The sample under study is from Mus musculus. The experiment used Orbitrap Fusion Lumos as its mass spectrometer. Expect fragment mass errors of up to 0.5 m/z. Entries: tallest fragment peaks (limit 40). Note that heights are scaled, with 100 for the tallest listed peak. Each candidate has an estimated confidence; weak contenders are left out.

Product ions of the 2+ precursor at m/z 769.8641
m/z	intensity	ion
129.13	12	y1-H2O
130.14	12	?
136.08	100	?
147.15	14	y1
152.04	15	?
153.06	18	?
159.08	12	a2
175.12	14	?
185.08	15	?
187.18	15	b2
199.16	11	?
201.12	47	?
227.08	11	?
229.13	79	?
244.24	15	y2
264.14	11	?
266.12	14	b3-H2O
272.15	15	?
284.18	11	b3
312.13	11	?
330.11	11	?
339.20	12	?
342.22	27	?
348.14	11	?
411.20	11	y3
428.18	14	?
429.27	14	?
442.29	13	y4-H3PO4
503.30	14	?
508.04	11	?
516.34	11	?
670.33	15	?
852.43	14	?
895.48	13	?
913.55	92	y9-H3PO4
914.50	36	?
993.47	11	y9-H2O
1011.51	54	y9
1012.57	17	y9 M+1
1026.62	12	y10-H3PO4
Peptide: VSPMLPSSSLES[Phospho]PK, probability 0.95
Formula: C63H108N15O25PS; Theoretical neutral mass: 1537.7099 Da; Intensity explained: 35%; Taxon: Mus musculus; Stretches of unproven order: V1-S2, M4-L5, P6-E11